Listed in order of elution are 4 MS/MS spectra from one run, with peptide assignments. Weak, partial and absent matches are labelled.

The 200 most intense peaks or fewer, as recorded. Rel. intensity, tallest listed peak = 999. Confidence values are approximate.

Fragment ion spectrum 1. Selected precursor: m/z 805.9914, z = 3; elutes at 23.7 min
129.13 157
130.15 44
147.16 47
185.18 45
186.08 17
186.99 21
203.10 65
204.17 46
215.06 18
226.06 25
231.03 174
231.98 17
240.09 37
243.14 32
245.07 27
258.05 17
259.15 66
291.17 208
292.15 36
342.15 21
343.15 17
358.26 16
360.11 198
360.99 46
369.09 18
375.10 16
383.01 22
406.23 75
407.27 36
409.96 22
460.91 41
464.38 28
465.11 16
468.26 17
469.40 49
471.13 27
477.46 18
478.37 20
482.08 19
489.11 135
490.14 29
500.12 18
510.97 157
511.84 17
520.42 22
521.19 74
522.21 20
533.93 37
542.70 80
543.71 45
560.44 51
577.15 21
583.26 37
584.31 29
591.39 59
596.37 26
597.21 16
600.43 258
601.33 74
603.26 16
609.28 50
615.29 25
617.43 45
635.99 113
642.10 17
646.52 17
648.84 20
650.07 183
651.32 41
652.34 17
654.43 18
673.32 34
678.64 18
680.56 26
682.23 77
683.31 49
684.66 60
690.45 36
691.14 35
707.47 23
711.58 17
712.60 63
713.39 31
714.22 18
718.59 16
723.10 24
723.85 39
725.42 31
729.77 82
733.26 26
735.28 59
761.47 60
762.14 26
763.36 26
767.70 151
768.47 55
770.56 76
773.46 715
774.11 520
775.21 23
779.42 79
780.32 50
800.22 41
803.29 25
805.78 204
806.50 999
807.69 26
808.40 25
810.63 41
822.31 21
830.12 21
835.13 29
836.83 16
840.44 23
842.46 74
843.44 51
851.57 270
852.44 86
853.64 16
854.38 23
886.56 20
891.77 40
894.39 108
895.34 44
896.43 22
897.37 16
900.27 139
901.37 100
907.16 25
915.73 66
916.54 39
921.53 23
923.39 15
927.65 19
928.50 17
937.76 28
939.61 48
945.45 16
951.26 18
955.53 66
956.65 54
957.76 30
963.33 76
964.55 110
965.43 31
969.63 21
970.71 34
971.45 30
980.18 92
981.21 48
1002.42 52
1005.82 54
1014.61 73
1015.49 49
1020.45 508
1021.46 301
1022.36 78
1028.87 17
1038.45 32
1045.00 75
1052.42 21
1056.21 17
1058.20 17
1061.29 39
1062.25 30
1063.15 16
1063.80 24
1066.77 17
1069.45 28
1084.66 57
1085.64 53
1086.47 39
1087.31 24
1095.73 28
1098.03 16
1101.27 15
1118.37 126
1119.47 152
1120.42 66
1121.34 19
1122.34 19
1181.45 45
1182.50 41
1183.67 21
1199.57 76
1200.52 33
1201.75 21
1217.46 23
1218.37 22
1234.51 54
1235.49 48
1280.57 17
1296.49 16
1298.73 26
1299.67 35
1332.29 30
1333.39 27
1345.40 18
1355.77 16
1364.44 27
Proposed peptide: DDEEKPKIEDVGS(+79.97)DEEDDSGK, 98%
Ion assignments:
129.13: y1-H2O
147.16: y1
203.10: a2
231.03: b2
291.17: y3
360.11: b3
360.99: b3 13C
406.23: y4
489.11: b4
490.14: b4 13C
510.97: y10-H3PO4 2+
521.19: y5
522.21: y5 13C
542.70: b9 2+
591.39: b10-H2O 2+
600.43: b10 2+
650.07: b11 2+
682.23: y13-H3PO4 2+
767.70: y20 3+
770.56: b14-H3PO4 2+
773.46: parent-H3PO4 3+
842.46: b7
843.44: b7 13C
851.57: y16-H3PO4 2+ or y15 2+
894.39: y8
895.34: y8 13C
900.27: y16 2+
963.33: y9-H3PO4
964.55: y17 2+
980.18: y18-H3PO4 2+
1014.61: b18-H3PO4 2+
1061.29: y9
1062.25: y9 13C
1118.37: y10
1119.47: y11-H3PO4
1120.42: y11-H3PO4 13C
1199.57: b10
1200.52: b10 13C
1217.46: y11
1218.37: y11 13C
1234.51: y12-H3PO4
1235.49: y12-H3PO4 13C

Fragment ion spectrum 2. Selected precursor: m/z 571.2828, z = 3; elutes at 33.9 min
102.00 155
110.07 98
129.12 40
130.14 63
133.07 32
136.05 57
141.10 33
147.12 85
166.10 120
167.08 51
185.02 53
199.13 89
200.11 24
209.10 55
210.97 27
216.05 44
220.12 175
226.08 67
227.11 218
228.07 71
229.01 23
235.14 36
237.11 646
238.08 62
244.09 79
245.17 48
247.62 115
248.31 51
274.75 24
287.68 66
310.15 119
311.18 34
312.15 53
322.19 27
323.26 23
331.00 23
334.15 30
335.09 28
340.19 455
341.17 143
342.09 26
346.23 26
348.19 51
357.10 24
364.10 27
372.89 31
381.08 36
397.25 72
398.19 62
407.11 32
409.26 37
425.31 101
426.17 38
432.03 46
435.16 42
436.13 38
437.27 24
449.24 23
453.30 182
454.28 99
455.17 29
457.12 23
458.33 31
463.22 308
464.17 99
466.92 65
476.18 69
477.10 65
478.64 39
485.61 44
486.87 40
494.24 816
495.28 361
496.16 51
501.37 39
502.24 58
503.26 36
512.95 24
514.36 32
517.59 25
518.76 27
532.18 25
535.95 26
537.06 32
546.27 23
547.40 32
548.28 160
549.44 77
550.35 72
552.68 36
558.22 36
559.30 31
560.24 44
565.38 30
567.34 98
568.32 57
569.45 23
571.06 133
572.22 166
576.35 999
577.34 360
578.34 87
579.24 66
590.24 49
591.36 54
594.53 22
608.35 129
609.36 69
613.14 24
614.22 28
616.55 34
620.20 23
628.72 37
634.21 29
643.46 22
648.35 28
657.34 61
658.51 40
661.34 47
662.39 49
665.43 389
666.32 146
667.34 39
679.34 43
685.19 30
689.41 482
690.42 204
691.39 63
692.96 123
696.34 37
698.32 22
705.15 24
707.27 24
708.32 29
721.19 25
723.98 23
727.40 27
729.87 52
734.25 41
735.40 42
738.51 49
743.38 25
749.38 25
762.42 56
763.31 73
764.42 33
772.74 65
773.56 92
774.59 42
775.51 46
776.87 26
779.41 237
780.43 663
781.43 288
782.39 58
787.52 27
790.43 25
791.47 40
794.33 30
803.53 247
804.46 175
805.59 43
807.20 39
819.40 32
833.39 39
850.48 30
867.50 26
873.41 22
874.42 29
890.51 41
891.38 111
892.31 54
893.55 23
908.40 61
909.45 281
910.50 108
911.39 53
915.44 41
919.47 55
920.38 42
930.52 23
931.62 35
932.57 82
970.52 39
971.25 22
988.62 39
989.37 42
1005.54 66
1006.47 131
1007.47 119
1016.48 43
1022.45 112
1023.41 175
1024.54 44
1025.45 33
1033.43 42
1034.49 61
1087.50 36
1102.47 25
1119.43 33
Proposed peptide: VHPEIINEN(+0.98)GNPSYK, 90%; VHPEIINENGN(+0.98)PSYK, 5%
The fragments leave the site open.
Ion assignments (best match):
110.07: imm H
147.12: y1
199.13: y3 2+
237.11: b2
247.62: y4 2+
310.15: y2
397.25: y3
463.22: b4
464.17: b4 13C
494.24: y4
495.28: y4 13C
576.35: b5
577.34: b5 13C
608.35: y5
609.36: y5 13C
665.43: y6
666.32: y6 13C
689.41: b6
690.42: b6 13C
692.96: b13-H2O 2+
780.43: y7
781.43: y7 13C
803.53: b7
891.38: y8-H2O
892.31: y8-H2O 13C
909.45: y8
910.50: y8 13C
932.57: b8
1006.47: y9-NH3
1023.41: y9
1024.54: y9 13C

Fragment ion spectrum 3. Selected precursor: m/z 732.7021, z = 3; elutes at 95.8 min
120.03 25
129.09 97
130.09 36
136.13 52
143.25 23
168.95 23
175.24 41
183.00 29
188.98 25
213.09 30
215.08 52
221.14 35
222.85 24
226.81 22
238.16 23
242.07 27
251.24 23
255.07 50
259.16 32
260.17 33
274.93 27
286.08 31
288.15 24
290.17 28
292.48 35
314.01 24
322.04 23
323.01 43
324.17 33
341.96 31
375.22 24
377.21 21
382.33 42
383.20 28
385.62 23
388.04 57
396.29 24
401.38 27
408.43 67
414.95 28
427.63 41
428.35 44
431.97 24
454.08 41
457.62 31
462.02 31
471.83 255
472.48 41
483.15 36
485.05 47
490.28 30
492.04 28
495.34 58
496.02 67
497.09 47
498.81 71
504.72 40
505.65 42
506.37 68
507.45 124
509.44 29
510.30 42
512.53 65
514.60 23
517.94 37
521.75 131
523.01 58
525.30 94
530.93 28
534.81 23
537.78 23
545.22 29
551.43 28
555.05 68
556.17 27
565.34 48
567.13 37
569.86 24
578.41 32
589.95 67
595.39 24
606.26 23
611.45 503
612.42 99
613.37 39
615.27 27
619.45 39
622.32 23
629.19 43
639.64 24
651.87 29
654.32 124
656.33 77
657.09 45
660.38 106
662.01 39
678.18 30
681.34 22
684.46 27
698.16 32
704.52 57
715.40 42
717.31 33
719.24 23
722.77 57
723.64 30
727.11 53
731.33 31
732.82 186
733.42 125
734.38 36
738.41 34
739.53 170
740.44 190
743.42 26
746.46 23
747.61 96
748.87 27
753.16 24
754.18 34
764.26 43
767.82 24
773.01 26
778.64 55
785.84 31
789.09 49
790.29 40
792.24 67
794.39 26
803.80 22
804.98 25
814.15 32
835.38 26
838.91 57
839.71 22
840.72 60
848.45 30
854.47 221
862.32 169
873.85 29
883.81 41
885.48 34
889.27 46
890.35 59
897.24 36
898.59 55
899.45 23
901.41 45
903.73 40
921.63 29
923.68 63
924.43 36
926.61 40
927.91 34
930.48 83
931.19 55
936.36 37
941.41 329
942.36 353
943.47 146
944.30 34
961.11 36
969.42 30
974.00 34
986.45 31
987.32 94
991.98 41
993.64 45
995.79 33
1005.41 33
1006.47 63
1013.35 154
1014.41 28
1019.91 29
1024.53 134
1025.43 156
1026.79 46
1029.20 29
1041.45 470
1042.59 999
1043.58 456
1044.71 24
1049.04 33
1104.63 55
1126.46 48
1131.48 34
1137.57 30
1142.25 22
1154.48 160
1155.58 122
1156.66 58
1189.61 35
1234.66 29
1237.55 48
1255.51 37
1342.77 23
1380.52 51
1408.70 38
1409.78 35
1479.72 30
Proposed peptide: C(+57.02)NLHMN(+0.98)GNVITSDQPILLR, 65%; C(+57.02)NLHMNGN(+0.98)VITSDQPILLR, 30%
The fragments leave the site open.
Ion assignments (best match):
288.15: y2
401.38: y3
471.83: b8 2+
525.30: b4
611.45: y5
612.42: y5 13C
656.33: b5
739.53: y6
854.47: y7
941.41: y8
942.36: b8
943.47: b8 13C
1024.53: y9-H2O
1041.45: b9
1042.59: y9
1043.58: y9 13C
1154.48: b10
1255.51: b11

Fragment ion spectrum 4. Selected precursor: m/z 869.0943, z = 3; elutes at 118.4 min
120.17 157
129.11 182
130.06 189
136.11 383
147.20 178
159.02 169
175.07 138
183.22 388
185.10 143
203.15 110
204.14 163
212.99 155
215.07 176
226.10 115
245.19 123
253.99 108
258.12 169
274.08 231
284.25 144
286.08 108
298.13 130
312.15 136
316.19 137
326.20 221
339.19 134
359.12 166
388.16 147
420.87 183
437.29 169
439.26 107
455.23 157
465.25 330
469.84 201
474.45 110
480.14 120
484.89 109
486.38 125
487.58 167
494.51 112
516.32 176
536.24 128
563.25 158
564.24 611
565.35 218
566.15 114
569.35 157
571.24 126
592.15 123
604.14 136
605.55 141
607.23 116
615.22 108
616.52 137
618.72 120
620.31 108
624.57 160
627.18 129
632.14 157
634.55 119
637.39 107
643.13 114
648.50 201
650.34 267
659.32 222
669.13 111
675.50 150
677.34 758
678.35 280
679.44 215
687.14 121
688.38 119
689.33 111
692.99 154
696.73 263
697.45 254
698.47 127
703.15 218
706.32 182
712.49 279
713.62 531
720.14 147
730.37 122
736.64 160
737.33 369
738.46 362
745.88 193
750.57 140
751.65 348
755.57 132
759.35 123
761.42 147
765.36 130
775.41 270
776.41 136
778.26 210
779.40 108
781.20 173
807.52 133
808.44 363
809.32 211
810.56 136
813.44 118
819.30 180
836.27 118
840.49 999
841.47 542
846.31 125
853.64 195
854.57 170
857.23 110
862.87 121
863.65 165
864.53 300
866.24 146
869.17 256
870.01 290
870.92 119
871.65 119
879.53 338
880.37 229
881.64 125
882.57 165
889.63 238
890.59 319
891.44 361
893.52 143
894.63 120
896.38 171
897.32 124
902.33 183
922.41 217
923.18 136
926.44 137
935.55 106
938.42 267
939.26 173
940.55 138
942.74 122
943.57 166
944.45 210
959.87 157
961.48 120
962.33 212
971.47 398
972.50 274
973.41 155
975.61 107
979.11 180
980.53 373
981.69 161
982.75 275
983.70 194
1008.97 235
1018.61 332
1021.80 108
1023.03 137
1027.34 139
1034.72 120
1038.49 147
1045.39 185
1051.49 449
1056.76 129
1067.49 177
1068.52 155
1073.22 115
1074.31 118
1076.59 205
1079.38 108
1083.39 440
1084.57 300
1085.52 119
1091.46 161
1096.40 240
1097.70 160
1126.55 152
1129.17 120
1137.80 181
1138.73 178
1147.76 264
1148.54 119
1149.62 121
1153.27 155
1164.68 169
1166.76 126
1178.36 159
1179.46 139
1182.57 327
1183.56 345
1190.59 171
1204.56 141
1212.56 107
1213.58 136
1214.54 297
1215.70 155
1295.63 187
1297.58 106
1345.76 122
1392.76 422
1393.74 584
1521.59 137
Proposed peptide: (+27.99)-HGLEVIYMIEPIDEYC(+57.02)VQQLK, 65%
Ion assignments:
129.11: y1-H2O
136.11: imm Y
147.20: y1
465.25: b4
516.32: y4
564.24: b5
565.35: b5 13C
648.50: y10 2+
659.32: b6-H2O
677.34: b6
678.35: b6 13C
712.49: b12 2+
775.41: y6
776.41: y6 13C
840.49: b7
841.47: b7 13C
938.42: y7
939.26: y7 13C
971.47: b8
972.50: b8 13C
1067.49: y8
1182.57: y9
1213.58: b10
1295.63: y10
1392.76: y11

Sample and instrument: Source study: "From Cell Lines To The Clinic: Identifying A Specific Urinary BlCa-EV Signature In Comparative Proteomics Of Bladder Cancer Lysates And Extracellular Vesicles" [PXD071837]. The analysed material came from Homo sapiens. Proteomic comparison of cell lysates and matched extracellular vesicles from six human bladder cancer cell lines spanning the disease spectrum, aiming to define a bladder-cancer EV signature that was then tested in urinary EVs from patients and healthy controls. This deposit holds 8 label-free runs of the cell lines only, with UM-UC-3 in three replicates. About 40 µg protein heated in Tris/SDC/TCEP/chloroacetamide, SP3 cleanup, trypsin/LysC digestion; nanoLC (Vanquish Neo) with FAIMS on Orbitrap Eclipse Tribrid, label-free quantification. Enzymatic digestion was performed using trypsin. The fragmentation method was HCD, and the measurements were made on Orbitrap Eclipse. Fragment m/z values are accurate only to about 0.5.